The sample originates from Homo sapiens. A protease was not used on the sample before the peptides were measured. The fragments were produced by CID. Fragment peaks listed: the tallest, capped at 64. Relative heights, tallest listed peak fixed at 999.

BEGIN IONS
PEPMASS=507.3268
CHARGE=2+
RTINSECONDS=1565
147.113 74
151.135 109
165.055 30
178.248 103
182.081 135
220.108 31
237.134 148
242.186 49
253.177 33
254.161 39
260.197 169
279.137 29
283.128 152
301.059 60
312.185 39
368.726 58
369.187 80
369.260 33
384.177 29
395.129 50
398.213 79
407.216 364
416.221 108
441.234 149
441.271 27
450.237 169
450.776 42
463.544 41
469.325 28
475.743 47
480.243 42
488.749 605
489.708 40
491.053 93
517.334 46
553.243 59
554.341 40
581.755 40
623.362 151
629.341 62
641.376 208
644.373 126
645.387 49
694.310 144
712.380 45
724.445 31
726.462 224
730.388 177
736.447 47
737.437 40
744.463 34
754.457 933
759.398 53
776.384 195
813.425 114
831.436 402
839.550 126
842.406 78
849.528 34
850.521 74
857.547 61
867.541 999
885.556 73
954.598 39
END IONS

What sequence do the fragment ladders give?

The 2+ precursor at m/z 507.3268 corresponds to a neutral mass of 1012.639 Da.

Reading from the C-terminal end, the y series starts at water plus a proton (19.018):
y1 147.113: +128.095 = K
y2 260.197: +113.084 = L/I
y? 517.334: +257.137 = a gap that could be E + K, or R + T
y? 645.387: +128.053 = Q
y? 744.463: +99.076 = V
y? 857.547: +113.084 = L/I
Between the last y ion and the whole peptide (MH+): 156.10 = R

Series: b; read from: N-terminus; start: a proton (1.007):
b? 369.260: +368.253 = residues left unassigned
b? 554.341: +185.081 = a gap that could be A + N, or G + Q
b? 641.376: +87.035 = S
b? 754.457: +113.081 = L/I
b? 867.541: +113.084 = L/I
MH+ - H2O - last b ion: 128.09 = K

Across the two ladders, b 554.341 to the complement of y 517.334: 57.02 = G

The spectrum matches RLVQGSILK, whose calculated mass is 1012.639 Da. These steps cannot tell L from I.

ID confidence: confident
Peak identities: 867.541 -> b8+; 754.457 -> b7+; 726.462 -> a7+; 641.376 -> b6+; 260.197 -> y2+; 623.362 -> b6-H2O+; 839.550 -> a8+; 850.521 -> b8-NH3+; 147.113 -> y1+; 857.547 -> y8+; 368.726 -> b7-H2O++; 645.387 -> y6+; 242.186 -> y2-H2O+; 736.447 -> b7-H2O+; 517.334 -> y5+; 554.341 -> b5+; 737.437 -> b7-NH3+; 312.185 -> b6-H2O++; 744.463 -> y7+; 849.528 -> b8-H2O+; 369.260 -> b3+